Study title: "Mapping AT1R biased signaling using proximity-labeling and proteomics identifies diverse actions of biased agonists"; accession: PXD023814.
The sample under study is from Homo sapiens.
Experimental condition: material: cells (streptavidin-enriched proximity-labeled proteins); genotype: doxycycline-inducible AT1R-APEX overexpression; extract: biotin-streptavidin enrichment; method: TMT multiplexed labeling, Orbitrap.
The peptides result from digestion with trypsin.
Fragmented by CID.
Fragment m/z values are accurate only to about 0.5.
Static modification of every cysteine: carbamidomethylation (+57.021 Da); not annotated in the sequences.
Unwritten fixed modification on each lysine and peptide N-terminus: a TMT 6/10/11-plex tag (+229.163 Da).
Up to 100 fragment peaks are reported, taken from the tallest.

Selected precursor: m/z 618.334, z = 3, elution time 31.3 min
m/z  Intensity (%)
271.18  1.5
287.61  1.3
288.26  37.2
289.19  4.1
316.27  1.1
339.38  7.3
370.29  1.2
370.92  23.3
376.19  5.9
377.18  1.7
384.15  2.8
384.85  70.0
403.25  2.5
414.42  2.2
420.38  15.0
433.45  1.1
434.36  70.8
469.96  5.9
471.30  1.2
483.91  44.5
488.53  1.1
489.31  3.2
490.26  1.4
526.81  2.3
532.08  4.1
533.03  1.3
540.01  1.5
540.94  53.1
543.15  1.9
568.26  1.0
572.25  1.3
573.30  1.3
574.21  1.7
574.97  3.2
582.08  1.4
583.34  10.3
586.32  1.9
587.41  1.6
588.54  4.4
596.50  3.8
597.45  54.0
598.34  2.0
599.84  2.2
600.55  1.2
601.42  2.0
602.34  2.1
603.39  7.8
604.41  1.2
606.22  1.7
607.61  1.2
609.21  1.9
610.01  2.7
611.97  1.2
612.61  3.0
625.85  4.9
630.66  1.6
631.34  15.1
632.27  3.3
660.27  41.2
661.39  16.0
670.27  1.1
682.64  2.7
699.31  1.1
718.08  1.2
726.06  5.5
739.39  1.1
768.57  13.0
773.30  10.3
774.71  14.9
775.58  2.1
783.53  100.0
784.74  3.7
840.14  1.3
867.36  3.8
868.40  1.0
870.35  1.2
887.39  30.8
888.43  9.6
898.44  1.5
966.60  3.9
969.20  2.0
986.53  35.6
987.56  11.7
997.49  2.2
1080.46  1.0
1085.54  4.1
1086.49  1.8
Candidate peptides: {"AIGCHVVNIGAEDLR": "confident"}
Matched intensity: 75%
Bonds covered: 10 of 14
Source protein: Plastin-3 (PLS3, P13797)
Position in protein: 206-220
Stretches of unproven order: A1-I2, G3-C4, A11-E12, L14-R15
Fragment annotation:
  783.53 b13++
  434.36 b6++
  384.85 b5++
  597.45 b9++
  540.94 b8++
  483.91 b7++
  660.27 y6+
  288.26 y2+
  986.53 y9+
  887.39 y8+
  631.34 b4+
  768.57 b5+ or y14-NH3++
  987.56 y9+ M+1
  773.30 y7+
  888.43 y8+ M+1
  726.06 b12++
  625.85 b10++
  1085.54 y10+
  966.60 b7+
  867.36 b6+
  632.27 b4+ M+1
  403.25 y3+
  414.42 b2+
  1086.49 y10+ M+1
  868.40 b6+ M+1